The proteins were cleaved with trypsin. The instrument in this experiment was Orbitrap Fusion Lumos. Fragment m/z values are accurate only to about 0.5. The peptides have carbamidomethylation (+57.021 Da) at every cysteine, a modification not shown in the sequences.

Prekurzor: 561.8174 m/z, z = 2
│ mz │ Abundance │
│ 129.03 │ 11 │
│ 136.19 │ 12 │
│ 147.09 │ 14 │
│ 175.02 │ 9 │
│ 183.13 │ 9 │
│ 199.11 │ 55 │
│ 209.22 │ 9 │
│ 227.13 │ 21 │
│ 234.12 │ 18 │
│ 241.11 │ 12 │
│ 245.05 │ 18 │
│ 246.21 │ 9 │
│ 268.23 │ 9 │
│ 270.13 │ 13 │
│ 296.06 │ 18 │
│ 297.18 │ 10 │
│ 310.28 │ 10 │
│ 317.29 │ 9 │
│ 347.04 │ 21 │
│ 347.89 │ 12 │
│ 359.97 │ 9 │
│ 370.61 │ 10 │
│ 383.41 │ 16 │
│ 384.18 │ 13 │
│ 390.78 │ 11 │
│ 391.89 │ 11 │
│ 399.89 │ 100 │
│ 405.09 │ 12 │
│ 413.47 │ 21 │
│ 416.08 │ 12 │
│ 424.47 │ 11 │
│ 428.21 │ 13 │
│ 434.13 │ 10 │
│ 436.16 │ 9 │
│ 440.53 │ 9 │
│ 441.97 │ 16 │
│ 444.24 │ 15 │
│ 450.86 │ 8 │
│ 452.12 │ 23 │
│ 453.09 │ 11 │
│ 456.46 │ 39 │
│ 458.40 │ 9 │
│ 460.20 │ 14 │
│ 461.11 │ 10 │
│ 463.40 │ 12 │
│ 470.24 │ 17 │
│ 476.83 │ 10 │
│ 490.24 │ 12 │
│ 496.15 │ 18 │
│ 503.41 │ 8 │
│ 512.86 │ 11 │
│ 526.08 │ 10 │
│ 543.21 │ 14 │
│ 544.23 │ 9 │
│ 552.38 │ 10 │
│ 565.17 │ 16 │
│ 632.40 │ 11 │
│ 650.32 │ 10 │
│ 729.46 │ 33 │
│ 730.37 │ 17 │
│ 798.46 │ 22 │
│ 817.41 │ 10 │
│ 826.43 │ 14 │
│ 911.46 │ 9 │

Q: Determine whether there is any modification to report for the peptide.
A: Yes. The peptide carries the following: phosphorylation on S3.

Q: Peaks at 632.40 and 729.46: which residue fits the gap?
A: Observed 97.06, residue mass 97.05, matched to proline (P).

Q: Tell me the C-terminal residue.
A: Lysine, i.e. K.

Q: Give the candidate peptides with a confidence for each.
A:
#1 LLS(+79.97)PTALISK - secure

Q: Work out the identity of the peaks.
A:
* 399.89 = y8-98^2
* 199.11 = a2
* 456.46 = y9-98^2
* 729.46 = y7
* 798.46 = y8-98
* 227.13 = b2
* 234.12 = y2
* 730.37 = y7 13C
* 147.09 = y1
* 460.20 = y4
* 632.40 = y6
* 512.86 = parent-98^2
* 129.03 = y1-18
* 911.46 = y9-98
* 209.22 = b2-18

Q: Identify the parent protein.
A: Transcription factor RLM1 (RLM1, Q12224), residues 162 to 171.